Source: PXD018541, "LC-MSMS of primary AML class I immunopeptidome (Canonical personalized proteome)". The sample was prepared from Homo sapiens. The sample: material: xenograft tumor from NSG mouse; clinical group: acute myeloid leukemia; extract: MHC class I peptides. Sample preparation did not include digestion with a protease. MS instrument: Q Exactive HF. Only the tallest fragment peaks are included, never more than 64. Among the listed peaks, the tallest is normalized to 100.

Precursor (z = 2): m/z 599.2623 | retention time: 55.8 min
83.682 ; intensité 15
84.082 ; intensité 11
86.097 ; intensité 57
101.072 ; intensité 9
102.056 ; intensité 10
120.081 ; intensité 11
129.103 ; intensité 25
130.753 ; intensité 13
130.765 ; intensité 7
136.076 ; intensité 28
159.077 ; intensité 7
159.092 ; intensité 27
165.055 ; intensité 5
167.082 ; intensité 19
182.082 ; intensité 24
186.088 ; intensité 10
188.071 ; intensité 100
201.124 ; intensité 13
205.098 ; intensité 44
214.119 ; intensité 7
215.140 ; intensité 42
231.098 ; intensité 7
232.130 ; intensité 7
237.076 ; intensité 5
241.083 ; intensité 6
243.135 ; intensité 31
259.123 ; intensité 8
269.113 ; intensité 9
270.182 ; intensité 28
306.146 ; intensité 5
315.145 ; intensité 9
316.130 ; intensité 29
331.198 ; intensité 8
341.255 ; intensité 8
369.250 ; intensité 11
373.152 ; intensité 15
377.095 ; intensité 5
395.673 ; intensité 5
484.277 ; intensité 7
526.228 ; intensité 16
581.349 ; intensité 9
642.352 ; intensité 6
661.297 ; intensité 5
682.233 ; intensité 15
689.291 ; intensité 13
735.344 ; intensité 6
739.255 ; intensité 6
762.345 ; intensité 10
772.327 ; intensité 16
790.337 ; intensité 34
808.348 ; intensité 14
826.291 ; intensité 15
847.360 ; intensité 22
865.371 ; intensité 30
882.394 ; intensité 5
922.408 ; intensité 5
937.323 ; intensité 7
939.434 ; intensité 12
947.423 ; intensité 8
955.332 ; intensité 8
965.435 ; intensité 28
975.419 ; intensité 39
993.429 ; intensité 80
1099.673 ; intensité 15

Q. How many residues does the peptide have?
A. The peptide has 9 residues.

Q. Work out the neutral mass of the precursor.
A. With 1.00728 as the proton mass, (m/z − 1.00728) × 2 = 1196.510 Da.

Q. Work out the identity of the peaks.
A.
ion	m/z
Q immonium	101.072
a1	102.056
Y immonium	136.076
W immonium	159.092
y1	205.098
a2	231.098
b2-H2O	241.083
y2-H2O	315.145
y2-NH3	316.130
y3-NH3	373.152
b6-H2O++	395.673
b4-H2O	526.228
b5-H2O	689.291
b6-H2O	790.337
b6	808.348
b7-H2O	847.360
b7	865.371
y7-NH3	922.408
y7	939.434
a8	965.435
b8-H2O	975.419
b8	993.429

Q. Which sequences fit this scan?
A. EEERYTGQW - 99%

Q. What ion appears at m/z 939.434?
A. That's y7 at m/z 939.434, in other words the last 7 residues (ERYTGQW), charge 1+.

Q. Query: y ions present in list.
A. y1 and y7.

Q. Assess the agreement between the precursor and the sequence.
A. theoretical_mz=599.2622; error=+0.2 ppm.

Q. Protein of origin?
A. Interleukin-9 receptor (IL9R, Q01113), residues 237 to 245.